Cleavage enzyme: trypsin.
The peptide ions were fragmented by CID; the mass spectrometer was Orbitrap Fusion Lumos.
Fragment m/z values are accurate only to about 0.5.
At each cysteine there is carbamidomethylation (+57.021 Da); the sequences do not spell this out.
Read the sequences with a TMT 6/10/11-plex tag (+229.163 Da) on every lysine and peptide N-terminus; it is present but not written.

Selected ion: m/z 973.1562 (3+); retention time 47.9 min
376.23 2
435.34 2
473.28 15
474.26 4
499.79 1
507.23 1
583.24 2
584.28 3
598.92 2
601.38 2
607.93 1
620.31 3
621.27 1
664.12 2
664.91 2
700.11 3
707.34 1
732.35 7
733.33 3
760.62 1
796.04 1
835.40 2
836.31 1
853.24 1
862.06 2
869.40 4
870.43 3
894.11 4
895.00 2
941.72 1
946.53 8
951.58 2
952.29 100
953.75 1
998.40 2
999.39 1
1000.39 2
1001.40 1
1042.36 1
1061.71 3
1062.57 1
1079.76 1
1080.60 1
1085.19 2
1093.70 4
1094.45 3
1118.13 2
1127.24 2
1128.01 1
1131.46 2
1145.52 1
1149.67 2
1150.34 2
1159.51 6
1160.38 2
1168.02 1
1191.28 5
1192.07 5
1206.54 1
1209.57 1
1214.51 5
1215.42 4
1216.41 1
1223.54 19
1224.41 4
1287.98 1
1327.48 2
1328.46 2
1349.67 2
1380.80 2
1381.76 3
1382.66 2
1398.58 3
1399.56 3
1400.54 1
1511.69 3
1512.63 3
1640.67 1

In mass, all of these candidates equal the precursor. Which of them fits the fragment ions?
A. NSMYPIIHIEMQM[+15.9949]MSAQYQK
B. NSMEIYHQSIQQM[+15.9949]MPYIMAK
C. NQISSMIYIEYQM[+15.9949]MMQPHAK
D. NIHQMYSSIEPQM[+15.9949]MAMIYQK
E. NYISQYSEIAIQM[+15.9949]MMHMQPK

The peptide is NYISQYSEIAIQM[+15.9949]MMHMQPK (E). A count of matched b and y ions gives 4 for A, 3 for B, 5 for C, 4 for D and 27 for E.

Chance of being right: 90%
Interpreted peaks: 473.28 -> y(2); 474.26 -> y(2) 13C; 584.28 -> y(3)-NH3; 601.38 -> y(3); 620.31 -> b(3); 621.27 -> b(3) 13C; 732.35 -> y(4); 733.33 -> y(4) 13C; 869.40 -> y(5); 894.11 -> b(13)^2+; 952.29 -> y(14)-NH3^2+; 1093.70 -> b(16)^2+; 1159.51 -> b(17)^2+; 1214.51 -> b(8); 1215.42 -> b(8) 13C; 1223.54 -> b(18)^2+; 1327.48 -> b(9); 1328.46 -> b(9) 13C; 1398.58 -> b(10); 1511.69 -> b(11); 1512.63 -> b(11) 13C